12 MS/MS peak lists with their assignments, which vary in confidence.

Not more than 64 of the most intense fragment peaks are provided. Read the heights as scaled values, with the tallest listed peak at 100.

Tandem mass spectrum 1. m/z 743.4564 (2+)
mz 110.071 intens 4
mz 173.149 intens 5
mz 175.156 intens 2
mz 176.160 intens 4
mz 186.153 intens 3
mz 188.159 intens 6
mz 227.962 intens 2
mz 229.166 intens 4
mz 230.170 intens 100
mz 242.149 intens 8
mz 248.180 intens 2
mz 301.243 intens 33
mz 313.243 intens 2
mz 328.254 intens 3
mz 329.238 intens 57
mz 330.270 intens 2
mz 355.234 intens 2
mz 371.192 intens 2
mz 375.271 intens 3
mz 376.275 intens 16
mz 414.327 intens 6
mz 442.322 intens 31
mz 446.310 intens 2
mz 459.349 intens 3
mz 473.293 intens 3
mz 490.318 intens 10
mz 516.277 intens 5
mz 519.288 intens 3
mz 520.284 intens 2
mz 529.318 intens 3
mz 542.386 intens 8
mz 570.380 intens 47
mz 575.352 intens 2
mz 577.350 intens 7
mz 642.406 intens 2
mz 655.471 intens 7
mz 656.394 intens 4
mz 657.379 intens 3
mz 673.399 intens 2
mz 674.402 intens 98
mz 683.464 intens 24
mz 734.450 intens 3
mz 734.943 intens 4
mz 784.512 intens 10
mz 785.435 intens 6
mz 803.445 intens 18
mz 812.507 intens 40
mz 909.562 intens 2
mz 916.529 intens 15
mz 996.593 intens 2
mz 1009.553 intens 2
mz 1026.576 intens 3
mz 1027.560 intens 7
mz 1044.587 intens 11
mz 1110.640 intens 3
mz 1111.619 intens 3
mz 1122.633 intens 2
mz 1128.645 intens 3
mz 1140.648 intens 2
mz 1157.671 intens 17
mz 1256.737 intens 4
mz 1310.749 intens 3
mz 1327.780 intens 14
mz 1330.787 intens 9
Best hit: [TMT6plex]-VIQLEPSNK[TMT6plex]
How sure: 75%
Peaks accounted for:
230.170: intact tag
674.402: y4
329.238: b1
570.380: b3
812.507: b5
301.243: a1
442.322: b2
683.464: b4
803.445: y5
1157.671: y8
376.275: y1
916.529: y6
1044.587: y7
490.318: y2
784.512: a5
242.149: internal-IQ
542.386: a3
577.350: y3
1027.560: y7-17
655.471: a4
785.435: y5-18
414.327: a2
734.943: prec-17^2
656.394: y4-18
1026.576: y7-18
1110.640: b8
734.450: prec-18^2
473.293: y2-17
657.379: y4-17
1140.648: y8-17
355.234: internal-IQL
996.593: b7
371.192: internal-QLE
909.562: b6

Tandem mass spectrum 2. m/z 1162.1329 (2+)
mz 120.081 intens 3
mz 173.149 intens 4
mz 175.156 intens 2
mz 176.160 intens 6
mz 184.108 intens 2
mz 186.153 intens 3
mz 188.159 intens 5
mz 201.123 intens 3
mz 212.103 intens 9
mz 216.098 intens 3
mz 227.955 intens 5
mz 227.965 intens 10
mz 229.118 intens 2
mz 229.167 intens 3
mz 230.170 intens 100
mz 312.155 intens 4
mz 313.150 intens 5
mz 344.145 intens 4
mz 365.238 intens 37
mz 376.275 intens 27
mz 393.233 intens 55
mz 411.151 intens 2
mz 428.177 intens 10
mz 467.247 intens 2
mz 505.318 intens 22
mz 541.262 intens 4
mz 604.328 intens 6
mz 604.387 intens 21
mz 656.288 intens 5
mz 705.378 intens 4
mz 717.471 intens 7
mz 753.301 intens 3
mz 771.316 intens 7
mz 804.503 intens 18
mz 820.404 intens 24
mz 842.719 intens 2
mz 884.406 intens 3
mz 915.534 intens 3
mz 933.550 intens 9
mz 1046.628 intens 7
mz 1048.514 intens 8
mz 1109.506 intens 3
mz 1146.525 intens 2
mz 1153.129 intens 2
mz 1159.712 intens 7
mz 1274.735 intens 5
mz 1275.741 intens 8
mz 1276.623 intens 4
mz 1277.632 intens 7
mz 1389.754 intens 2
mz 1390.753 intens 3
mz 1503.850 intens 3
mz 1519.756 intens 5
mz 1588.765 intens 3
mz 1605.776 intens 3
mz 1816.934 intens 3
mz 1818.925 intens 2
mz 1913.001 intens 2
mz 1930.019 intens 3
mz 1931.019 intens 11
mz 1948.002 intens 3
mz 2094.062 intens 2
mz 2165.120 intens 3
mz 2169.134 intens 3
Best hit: [TMT6plex]-YPNTDIDDLLESIVEK[TMT6plex] as its M+1 isotope
How sure: 99%
PTMs: a TMT 6/10/11-plex tag on the N-terminus and a TMT 6/10/11-plex tag on K16
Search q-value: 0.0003
Peaks accounted for:
230.170: intact tag
393.233: b1
365.238: a1
376.275: y1
820.404: b5
505.318: y2
604.387: y3
804.503: y5
1931.019: y15 M+1
428.177: internal-PNTD
933.550: y6
212.103: internal-PN
1275.741: y9 M+1
1048.514: b7
717.471: y4
1046.628: y7
1277.632: b9 M+1
1159.712: y8
604.328: b3
1274.735: y9
313.150: internal-PNT
656.288: internal-PNTDID
1276.623: b9
705.378: b4
344.145: internal-DID
541.262: internal-PNTDI
201.123: internal-SI
1605.776: b12
216.098: internal-NT
1390.753: y10 M+1
1588.765: b12-17
1930.019: y15
915.534: y6-18
229.118: internal-DI
1913.001: y15-17
1389.754: y10
184.108: internal-PN-28

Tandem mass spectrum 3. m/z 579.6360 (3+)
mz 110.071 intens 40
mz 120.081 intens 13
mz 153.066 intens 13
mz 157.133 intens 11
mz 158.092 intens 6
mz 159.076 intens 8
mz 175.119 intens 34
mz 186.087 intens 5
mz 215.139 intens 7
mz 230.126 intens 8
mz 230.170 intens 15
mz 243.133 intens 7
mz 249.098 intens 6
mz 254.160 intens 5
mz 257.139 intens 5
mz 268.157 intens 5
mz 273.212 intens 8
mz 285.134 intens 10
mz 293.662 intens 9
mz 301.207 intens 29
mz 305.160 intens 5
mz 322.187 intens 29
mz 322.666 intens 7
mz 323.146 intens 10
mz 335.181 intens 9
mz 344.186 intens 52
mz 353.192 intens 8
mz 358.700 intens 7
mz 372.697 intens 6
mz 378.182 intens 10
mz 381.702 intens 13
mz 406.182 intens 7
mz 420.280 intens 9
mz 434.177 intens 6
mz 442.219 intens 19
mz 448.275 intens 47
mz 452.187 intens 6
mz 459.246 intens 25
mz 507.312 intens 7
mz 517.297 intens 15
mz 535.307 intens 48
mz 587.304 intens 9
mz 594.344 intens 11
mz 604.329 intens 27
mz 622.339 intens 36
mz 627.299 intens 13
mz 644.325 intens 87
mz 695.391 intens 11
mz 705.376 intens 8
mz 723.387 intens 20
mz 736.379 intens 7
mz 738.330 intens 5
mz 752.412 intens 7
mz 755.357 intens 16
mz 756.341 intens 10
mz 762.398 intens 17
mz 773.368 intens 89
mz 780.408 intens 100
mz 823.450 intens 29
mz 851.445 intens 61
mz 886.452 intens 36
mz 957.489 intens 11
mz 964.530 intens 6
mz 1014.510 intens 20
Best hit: [TMT6plex]-AFSSTGALEGQHFR
How sure: 99%
PTMs: a TMT 6/10/11-plex tag on the N-terminus
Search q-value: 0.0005
Peaks accounted for:
780.408: b6
773.368: y6
644.325: y5
851.445: b7
535.307: b3
448.275: b2
110.071: immonium H
886.452: y7
622.339: b4
175.119: y1
301.207: b1
823.450: a7
322.187: y2
604.329: b4-18
459.246: y3
1014.510: y9
723.387: b5
442.219: y3-17
762.398: b6-18
755.357: y6-18
517.297: b3-18
230.170: intact tag
627.299: y5-17
120.081: immonium F
594.344: a4
957.489: y8
695.391: a5
378.182: y6-18^2
323.146: internal-GQH
285.134: internal-HF
756.341: y6-17
587.304: y4
420.280: a2
230.126: y3^2
273.212: a1
705.376: b5-18
159.076: internal-TG
322.666: y5^2
507.312: a3
215.139: internal-LE-28
752.412: a6
243.133: internal-LE
452.187: internal-EGQH
964.530: b8
158.092: y1-17
305.160: y2-17
257.139: internal-HF-28
186.087: internal-GQ

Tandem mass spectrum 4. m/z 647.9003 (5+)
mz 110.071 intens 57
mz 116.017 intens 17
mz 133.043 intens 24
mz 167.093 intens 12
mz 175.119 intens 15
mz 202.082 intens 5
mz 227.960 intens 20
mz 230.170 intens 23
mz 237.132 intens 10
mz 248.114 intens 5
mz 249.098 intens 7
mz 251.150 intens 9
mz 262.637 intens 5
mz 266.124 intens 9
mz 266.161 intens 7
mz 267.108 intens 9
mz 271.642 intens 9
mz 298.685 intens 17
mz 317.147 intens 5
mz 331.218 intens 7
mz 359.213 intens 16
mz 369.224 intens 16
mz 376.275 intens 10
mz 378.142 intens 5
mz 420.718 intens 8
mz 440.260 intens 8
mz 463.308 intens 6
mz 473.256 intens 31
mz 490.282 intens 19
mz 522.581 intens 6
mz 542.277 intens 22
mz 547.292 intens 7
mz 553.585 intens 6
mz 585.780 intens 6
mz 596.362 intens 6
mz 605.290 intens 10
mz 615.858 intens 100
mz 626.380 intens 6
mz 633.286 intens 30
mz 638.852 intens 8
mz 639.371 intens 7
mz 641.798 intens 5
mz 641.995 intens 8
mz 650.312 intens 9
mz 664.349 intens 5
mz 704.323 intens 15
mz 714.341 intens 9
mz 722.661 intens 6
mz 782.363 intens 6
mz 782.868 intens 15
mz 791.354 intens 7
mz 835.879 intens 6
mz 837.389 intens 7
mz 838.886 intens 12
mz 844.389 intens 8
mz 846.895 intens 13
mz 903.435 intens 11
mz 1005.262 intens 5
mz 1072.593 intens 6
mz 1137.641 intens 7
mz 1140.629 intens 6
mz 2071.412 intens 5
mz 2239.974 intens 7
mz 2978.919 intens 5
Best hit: [TMT6plex]-ENC[Carbamidomethyl]ASNEQEHLQHQQSQDEDRAPPR as its M+3 isotope
How sure: 45%
Alternative assignments: [TMT6plex]-ENC[Carbamidomethyl]ASNEQEHLQHQQ[Deamidated]SQDEDRAPPR as its M+2 isotope (20%); [TMT6plex]-ENC[Carbamidomethyl]ASNEQEHLQHQ[Deamidated]QSQDEDRAPPR as its M+2 isotope (15%); [TMT6plex]-ENC[Carbamidomethyl]ASNEQEHLQ[Deamidated]HQQSQDEDRAPPR as its M+2 isotope (15%)
Deamidation and a 13C precursor both add about 1 Da.
Peaks accounted for for the first candidate:
110.071: immonium H
473.256: b2
633.286: b3
133.043: immonium C(cam)
230.170: intact tag
298.685: y5^2
369.224: y3
359.213: b1
782.868: y13^2 M+1
704.323: b4
175.119: y1
605.290: a3
420.718: y7^2
440.260: y4
837.389: y14-18^2
331.218: a1
791.354: b5
585.780: y10^2
596.362: y5
782.363: y13^2

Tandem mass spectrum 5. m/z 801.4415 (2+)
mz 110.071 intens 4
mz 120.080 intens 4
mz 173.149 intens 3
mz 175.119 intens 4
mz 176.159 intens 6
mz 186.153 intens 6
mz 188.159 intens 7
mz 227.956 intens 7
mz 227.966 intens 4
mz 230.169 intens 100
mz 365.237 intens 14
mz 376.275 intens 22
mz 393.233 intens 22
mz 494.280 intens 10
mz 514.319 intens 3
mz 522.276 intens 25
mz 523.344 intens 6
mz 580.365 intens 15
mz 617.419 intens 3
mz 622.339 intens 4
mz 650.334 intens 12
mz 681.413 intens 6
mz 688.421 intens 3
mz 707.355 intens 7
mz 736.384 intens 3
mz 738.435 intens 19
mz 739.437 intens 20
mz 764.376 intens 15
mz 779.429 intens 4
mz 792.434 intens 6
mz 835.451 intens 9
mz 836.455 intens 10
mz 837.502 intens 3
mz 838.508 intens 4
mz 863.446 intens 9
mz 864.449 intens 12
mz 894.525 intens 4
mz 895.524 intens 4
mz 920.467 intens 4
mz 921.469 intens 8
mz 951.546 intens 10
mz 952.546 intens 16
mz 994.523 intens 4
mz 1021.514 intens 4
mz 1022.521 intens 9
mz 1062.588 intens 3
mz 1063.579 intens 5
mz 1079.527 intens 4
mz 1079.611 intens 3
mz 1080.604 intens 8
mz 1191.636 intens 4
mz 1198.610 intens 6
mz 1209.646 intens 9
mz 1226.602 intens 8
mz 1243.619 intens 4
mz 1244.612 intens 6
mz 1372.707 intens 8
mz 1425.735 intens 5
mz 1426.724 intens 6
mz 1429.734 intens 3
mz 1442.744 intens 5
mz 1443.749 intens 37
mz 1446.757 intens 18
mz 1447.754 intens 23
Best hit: [TMT6plex]-YEQGGVGTGFK[TMT6plex] as its M+1 isotope
How sure: 99%
PTMs: a TMT 6/10/11-plex tag on the N-terminus and a TMT 6/10/11-plex tag on K11
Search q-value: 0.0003
Protein: Gelsolin (Gel, Q07171)
Peaks accounted for:
230.169: intact tag
522.276: b2
376.275: y1
393.233: b1
739.437: y5 M+1
738.435: y5
952.546: y8 M+1
580.365: y3
764.376: b5
365.237: a1
864.449: b6 M+1
650.334: b3
494.280: a2
836.455: a6 M+1
951.546: y8
1022.521: b8 M+1
863.446: b6
835.451: a6
921.469: b7 M+1
707.355: b4
792.434: prec-17^2
681.413: y4
523.344: y2
838.508: y6 M+1
895.524: y7 M+1
120.080: immonium F
1021.514: b8
622.339: a3
894.525: y7
920.467: b7
1079.611: y9
736.384: a5
837.502: y6

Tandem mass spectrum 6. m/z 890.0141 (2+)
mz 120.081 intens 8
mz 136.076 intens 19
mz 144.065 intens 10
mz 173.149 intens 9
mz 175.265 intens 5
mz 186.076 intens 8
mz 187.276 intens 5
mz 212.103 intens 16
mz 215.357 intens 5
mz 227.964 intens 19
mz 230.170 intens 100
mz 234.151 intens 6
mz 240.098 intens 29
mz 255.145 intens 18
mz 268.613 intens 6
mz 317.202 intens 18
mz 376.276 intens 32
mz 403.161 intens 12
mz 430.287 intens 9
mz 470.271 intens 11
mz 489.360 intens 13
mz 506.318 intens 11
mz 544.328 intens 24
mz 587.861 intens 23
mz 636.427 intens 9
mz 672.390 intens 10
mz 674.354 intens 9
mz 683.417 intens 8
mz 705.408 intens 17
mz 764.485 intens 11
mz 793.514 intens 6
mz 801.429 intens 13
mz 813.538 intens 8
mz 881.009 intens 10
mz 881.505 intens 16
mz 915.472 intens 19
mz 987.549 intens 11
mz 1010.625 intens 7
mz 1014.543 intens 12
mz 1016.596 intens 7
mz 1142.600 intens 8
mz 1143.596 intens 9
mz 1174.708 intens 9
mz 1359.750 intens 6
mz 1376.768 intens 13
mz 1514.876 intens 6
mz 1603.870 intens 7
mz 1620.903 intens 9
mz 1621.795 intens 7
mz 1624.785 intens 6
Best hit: [TMT6plex]-SLNQENVQFLK[TMT6plex] as its M+1 isotope
How sure: 99%
PTMs: a TMT 6/10/11-plex tag on the N-terminus and a TMT 6/10/11-plex tag on K11
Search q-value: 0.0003
Protein: Ran-binding protein 16 (Ranbp16, Q9GQN0)
Peaks accounted for:
230.170: intact tag
376.276: y1
544.328: b3
915.472: b6
317.202: b1
801.429: b5
489.360: y2
1014.543: b7
764.485: y4
672.390: b4
1143.596: b8 M+1
636.427: y3
430.287: b2
1142.600: b8
120.081: immonium F

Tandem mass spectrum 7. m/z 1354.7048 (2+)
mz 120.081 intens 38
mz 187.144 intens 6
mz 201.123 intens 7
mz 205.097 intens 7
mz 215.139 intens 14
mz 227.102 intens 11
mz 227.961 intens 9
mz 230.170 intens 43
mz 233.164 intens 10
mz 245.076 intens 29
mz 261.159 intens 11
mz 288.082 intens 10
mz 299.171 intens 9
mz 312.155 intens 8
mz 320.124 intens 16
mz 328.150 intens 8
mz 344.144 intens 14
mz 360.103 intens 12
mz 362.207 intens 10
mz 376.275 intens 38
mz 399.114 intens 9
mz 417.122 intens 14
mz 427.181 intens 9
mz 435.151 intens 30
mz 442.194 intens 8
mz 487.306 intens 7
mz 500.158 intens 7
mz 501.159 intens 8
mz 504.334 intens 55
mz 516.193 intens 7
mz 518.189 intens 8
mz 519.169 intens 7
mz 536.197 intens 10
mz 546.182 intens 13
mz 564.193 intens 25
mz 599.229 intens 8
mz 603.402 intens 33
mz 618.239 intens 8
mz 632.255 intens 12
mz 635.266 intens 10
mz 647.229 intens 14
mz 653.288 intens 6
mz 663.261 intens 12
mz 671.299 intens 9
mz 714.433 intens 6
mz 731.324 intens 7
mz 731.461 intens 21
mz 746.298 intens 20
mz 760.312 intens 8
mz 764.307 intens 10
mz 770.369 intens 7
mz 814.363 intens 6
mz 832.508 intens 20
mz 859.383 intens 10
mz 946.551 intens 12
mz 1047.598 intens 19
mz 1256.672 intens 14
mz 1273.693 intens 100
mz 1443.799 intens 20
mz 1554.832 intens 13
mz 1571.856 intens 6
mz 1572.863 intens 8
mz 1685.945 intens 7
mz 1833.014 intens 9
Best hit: FGDDEVTIFIQGLPETNTQVQK[TMT6plex]
How sure: 99%
PTMs: a TMT 6/10/11-plex tag on K22
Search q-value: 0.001
Peaks accounted for:
1273.693: y9
504.334: y2
230.170: intact tag
376.275: y1
120.081: immonium F
603.402: y3
435.151: b4
245.076: internal-DE
564.193: b5
731.461: y4
832.508: y5
746.298: b7-18
1443.799: y11
1047.598: y7
320.124: b3
344.144: internal-DEV
1256.672: y9-17
215.139: internal-TI
417.122: internal-GDDE
546.182: b5-18
1554.832: y12-17
946.551: y6
360.103: internal-DDE
663.261: b6
227.102: internal-PE
261.159: internal-IF
859.383: b8-18
362.207: internal-TIF
288.082: internal-GDD
233.164: internal-IF-28
536.197: a5
764.307: b7
635.266: a6
299.171: internal-IQG
671.299: internal-PETNTQ
1572.863: y12 M+1
328.150: internal-PET
442.194: internal-PETN
487.306: y2-17
201.123: internal-VT
205.097: b2
714.433: y4-17
187.144: internal-TI-28
1571.856: y12

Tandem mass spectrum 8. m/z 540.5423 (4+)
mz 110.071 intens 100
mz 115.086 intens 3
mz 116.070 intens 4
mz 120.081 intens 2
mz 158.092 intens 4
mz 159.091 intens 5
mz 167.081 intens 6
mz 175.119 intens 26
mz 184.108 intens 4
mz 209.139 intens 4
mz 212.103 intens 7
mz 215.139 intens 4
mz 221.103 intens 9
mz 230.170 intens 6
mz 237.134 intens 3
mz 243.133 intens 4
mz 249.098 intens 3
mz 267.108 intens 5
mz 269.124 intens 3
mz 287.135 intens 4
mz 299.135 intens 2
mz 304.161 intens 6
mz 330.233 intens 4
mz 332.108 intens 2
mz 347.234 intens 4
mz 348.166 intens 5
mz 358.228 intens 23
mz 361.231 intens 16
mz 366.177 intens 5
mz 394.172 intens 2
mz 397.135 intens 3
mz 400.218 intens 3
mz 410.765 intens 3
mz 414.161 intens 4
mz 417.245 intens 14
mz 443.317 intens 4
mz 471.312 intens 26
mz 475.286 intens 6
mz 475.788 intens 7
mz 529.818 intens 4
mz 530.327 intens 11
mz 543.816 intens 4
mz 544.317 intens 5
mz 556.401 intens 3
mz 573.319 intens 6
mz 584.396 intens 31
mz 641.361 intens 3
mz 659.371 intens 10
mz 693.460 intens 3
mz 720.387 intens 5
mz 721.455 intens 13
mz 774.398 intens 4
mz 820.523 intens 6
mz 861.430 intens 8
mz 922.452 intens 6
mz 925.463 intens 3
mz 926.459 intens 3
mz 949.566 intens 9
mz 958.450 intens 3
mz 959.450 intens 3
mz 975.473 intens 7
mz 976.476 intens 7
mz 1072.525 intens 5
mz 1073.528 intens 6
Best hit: [TMT6plex]-QLLHVEHPNSDEILER as its M+1 isotope
How sure: 99%
PTMs: a TMT 6/10/11-plex tag on the N-terminus
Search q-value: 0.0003
Protein: Spectrin beta chain (beta-Spec, Q00963)
Peaks accounted for:
110.071: immonium H
584.396: b3
175.119: y1
471.312: b2
358.228: b1
361.231: b4^2
417.245: y3
721.455: b4
530.327: y4
659.371: y5
949.566: b6
861.430: y7
212.103: internal-PN
475.788: b6^2 M+1
976.476: y8 M+1
975.473: y8
304.161: y2
475.286: b6^2
230.170: intact tag
820.523: b5
1073.528: y9 M+1
267.108: internal-EH
366.177: internal-HVE
544.317: b7^2 M+1
348.166: internal-HVE-18
1072.525: y9
158.092: y1-17
330.233: a1
543.816: b7^2
243.133: internal-EI
774.398: y6
443.317: a2
215.139: internal-EI-28
184.108: internal-PN-28
414.161: internal-PNSD
209.139: internal-HV-28
287.135: y2-17
410.765: b5^2
237.134: internal-HV
249.098: internal-EH-18
641.361: y5-18
556.401: a3
959.450: y8-17 M+1
400.218: y3-17
693.460: a4
958.450: y8-17
332.108: internal-SDE
299.135: internal-PNS

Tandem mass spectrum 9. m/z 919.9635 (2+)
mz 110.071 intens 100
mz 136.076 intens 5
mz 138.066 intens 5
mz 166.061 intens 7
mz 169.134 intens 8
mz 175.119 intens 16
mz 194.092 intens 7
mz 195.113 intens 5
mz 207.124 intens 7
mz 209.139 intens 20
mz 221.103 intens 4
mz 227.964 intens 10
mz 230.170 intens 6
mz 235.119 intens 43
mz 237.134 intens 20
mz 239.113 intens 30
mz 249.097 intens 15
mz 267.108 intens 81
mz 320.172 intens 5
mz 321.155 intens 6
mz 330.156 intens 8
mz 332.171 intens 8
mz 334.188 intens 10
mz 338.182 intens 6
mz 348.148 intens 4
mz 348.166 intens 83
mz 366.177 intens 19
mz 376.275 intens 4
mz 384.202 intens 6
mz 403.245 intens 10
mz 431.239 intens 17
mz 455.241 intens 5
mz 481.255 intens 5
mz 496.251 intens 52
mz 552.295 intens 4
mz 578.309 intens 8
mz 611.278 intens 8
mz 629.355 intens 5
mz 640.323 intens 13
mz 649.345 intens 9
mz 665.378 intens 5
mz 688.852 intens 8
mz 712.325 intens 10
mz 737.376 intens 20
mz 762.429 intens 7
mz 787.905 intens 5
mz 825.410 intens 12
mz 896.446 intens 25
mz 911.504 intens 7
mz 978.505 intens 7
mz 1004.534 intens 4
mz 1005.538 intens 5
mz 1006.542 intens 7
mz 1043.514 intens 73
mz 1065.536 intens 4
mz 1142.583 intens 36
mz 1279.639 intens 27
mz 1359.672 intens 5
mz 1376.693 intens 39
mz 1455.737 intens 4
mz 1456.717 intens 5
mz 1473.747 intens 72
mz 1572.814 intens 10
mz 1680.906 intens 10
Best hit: HEVPPHVFAITDSAYR
How sure: 99%
PTMs: none
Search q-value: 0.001
Peaks accounted for:
110.071: immonium H
348.166: b3-18
267.108: b2
1043.514: y9
1473.747: y13
496.251: y4
235.119: internal-PH
1376.693: y12
1142.583: y10
239.113: a2
1279.639: y11
896.446: y8
209.139: internal-HV-28
237.134: internal-HV
737.376: y13^2
366.177: b3
431.239: internal-VPPH
175.119: y1
249.097: b2-18
640.323: y11^2
825.410: y7
1572.814: y14
334.188: internal-PHV
712.325: y6
649.345: internal-PPHVFA
611.278: y5
578.309: internal-PPHVF
688.852: y12^2
332.171: internal-PPH
207.124: internal-PH-28
384.202: internal-HVF
338.182: y2
321.155: y2-17
1456.717: y13-17
320.172: y2-18
195.113: internal-PP
455.241: internal-HVFA
665.378: internal-PHVFAI
481.255: internal-PHVF
136.076: immonium Y
1359.672: y12-17
552.295: internal-PHVFA
1455.737: y13-18

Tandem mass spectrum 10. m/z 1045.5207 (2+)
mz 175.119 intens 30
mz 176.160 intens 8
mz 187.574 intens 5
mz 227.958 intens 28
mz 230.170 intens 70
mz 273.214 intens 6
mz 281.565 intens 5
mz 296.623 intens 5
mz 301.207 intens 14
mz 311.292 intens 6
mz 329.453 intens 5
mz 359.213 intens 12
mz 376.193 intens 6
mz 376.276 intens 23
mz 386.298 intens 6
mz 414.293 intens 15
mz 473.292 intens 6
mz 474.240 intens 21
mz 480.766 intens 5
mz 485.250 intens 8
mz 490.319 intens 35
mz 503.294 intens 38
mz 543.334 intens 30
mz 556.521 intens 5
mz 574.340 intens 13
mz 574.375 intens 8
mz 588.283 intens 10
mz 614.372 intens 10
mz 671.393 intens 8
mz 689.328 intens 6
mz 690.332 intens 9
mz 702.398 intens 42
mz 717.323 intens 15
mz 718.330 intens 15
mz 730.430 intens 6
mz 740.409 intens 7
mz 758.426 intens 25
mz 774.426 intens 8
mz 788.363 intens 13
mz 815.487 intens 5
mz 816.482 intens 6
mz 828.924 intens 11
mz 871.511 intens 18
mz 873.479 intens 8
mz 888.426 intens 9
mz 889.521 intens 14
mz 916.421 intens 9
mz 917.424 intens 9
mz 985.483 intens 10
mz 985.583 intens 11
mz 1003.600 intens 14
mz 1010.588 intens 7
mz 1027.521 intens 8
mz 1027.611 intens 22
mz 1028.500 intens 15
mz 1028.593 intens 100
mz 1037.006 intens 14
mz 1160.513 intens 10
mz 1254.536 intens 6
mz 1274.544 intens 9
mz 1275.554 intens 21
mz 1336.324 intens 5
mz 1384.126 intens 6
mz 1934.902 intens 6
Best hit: [TMT6plex]-EDNEAQNENLPDNK[TMT6plex] as its M+2 isotope
How sure: 95%
PTMs: a TMT 6/10/11-plex tag on the N-terminus and a TMT 6/10/11-plex tag on K14
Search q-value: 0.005
Protein: Rhea, isoform B (rhea, Q9VSL8)
Peaks accounted for:
230.170: intact tag
702.398: y4
490.319: y2
376.276: y1
474.240: b2
718.330: b4 M+1
717.323: b4
788.363: b5
359.213: b1
588.283: b3
690.332: a4 M+1
917.424: b6 M+1
888.426: a6
916.421: b6
689.328: a4
473.292: y2-17
815.487: y5

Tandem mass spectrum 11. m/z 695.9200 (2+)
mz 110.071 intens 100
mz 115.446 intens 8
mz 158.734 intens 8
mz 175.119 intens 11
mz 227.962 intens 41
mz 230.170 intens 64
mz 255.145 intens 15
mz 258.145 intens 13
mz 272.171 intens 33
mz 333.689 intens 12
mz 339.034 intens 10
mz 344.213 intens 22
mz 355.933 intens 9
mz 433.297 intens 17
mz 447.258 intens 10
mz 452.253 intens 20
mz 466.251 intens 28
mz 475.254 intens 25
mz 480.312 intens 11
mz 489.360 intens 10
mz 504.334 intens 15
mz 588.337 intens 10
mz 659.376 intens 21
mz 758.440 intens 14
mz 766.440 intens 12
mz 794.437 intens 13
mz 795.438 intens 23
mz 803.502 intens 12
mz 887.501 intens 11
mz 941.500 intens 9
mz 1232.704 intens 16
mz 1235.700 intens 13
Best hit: [TMT6plex]-NMLAVQAGK[TMT6plex] as its M+1 isotope
How sure: 99%
PTMs: a TMT 6/10/11-plex tag on the N-terminus and a TMT 6/10/11-plex tag on K9
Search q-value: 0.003
Protein: Nucleolar complex protein 3 (Noc3, Q9VI82)
Peaks accounted for:
230.170: intact tag
475.254: b2
344.213: b1
659.376: b4
433.297: y2
504.334: y3
758.440: b5
447.258: a2
588.337: b3

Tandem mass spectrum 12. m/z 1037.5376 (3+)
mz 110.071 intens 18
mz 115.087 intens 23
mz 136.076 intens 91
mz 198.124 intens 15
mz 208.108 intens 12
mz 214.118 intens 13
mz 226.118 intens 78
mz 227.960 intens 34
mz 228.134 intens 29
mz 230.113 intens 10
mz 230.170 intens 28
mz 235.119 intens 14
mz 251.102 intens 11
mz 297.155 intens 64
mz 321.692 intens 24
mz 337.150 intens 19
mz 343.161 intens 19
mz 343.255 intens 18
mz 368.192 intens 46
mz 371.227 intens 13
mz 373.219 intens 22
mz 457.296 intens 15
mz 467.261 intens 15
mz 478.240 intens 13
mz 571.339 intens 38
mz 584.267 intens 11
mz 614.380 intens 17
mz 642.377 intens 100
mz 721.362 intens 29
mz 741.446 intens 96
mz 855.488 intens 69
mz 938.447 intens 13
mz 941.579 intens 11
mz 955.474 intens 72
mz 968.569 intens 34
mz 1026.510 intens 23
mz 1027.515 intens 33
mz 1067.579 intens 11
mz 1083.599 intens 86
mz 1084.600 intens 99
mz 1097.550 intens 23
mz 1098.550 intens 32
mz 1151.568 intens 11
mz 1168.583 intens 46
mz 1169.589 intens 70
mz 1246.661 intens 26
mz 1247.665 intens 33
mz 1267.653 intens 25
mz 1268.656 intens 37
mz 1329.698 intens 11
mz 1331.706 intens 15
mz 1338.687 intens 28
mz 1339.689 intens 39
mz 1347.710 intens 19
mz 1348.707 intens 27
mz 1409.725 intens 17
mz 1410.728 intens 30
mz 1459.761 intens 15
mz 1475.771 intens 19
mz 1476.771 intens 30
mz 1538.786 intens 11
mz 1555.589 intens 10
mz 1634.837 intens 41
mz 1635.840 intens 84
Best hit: [TMT6plex]-INNAVNLDYTQPQAAVAAAPHGYQPTR as its M+1 isotope
How sure: 98%
PTMs: a TMT 6/10/11-plex tag on the N-terminus
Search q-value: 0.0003
Protein: Protein transport protein Sec31A (Sec31, A0A0B4LEZ1)
Peaks accounted for:
642.377: b4
1084.600: b8 M+1
741.446: b5
136.076: immonium Y
1083.599: b8
1635.840: y16 M+1
226.118: internal-QP
955.474: y8
1169.589: y11 M+1
855.488: b6
297.155: internal-PQA
368.192: internal-PQAA
1168.583: y11
1634.837: y16
1339.689: y13 M+1
571.339: b3
1268.656: y12 M+1
968.569: b7
1247.665: b9 M+1
1027.515: y9 M+1
1098.550: y10 M+1
1476.771: b11 M+1
1410.728: y14 M+1
228.134: internal-NL
721.362: y6
1338.687: y13
230.170: intact tag
1348.707: b10 M+1
1246.661: b9
1267.653: y12
1097.550: y10
1026.510: y9
373.219: y3
1347.710: b10
343.161: internal-NLD
1475.771: b11
110.071: immonium H
343.255: b1
1409.725: y14
614.380: a4
467.261: internal-PQAAV
457.296: b2
198.124: internal-QP-28
235.119: internal-PH
938.447: y8-17
214.118: internal-VN
478.240: y8^2
1329.698: b10-18
1151.568: y11-17
230.113: internal-TQ

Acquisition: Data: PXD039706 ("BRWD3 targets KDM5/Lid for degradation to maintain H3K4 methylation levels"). The sample derives from Drosophila melanogaster. Conditions of this sample: material: embryos; time: 18-24 h after egg laying; extract: anti-HA immunoprecipitation; mixed conditions: BRWD3-HA IP and Oregon-R control IP, 3 replicates each. The digestion used trypsin. Spectra were acquired by HCD fragmentation; the instrument was Orbitrap Fusion.